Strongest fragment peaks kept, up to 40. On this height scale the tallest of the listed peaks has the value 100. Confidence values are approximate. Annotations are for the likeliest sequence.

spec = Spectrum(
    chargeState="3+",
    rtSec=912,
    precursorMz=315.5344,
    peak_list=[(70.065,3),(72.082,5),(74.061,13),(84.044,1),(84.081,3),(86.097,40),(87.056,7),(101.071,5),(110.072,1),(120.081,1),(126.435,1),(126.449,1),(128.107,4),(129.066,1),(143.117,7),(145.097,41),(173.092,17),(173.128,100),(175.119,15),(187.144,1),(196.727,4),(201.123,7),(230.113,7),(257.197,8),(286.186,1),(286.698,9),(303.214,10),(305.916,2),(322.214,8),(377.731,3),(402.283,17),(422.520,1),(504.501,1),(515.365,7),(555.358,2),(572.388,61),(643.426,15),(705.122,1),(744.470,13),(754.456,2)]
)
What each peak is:
mz,ion
175.119,y(1)
303.214,y(2)
402.283,y(3)
515.365,y(4)
572.388,y(5)
286.698,y(5)²⁺
643.426,y(6)
322.214,y(6)²⁺
744.470,y(7)
201.123,b(2)
286.186,y(2)-NH3
555.358,y(5)-NH3
173.128,a(2)
101.071,internal AG-CO
129.066,internal AG
145.097,internal TA-CO
173.092,internal TA
230.113,internal TAG
72.082,V immonium
74.061,T immonium
84.081,K-NH3 immonium
86.097,L/I immonium
Plausible peptides:
1. SLTAGLVKR (secure)
Modified residues: none
Molecular formula: C41H77N13O12
Calculated monoisotopic mass: 943.5815 Da
Mass error: -0.1 ppm
Share of listed intensity explained: 89%
Protein: Inositol polyphosphate-related phosphatase domain-containing protein (SMACR_02726, A0A8S8ZZU0)
Residues: 977-985
Taxon: Sordaria macrospora
Order taken from the database: S1-L2

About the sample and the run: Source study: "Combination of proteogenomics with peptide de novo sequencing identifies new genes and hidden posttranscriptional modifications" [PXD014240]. The sample was prepared from Sordaria macrospora. Recorded for this sample: strain: R19027 (wild type); genotype: wild type; genome: PRJNA391581; material: mycelium; time: 7 days; medium: BMM liquid medium; method: trypsin digestion, pH 8. Protease for the digest: trypsin.